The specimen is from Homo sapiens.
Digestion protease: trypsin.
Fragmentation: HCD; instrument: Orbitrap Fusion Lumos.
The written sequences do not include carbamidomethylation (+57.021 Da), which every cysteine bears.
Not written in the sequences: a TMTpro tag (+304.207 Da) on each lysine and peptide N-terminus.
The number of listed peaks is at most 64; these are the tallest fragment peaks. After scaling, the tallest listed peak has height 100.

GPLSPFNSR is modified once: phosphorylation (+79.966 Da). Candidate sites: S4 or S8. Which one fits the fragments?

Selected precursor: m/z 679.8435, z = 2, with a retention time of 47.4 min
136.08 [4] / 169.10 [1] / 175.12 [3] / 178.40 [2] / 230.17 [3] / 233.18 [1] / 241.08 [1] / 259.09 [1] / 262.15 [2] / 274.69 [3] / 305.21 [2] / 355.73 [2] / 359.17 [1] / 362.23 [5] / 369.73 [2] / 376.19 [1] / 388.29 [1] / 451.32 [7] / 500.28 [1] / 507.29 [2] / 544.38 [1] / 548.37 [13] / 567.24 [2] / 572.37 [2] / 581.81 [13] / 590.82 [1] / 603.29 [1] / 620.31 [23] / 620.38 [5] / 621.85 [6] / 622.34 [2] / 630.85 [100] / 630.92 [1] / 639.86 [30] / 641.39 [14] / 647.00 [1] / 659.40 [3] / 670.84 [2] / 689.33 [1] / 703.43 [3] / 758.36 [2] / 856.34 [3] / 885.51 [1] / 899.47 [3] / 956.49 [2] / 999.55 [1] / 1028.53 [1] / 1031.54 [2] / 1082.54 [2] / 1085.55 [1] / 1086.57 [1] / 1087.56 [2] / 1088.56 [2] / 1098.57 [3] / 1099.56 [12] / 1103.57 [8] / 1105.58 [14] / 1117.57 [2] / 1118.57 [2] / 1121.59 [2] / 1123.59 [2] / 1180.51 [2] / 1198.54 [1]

The assignment to S4 agrees with y2 at 262.15, y3 at 376.19 and y5 at 620.31, while the assignment to S8 does not. Assigned site S4: GPLS(ph)PFNSR.

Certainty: firm, 99%
Annotated peaks: 630.85 = precursor-H3PO4^2+ | 620.31 = y5 | 641.39 = b4-H3PO4 | 362.23 = b1 | 899.47 = y8-H3PO4 | 175.12 = y1 | 305.21 = intact tag | 262.15 = y2 | 572.37 = b3 | 670.84 = precursor-H2O^2+ | 376.19 = y3 | 544.38 = a3 | 359.17 = y3-NH3 | 603.29 = y5-NH3 | 885.51 = b6-H3PO4 | 689.33 = y6-H3PO4 | 999.55 = b7-H3PO4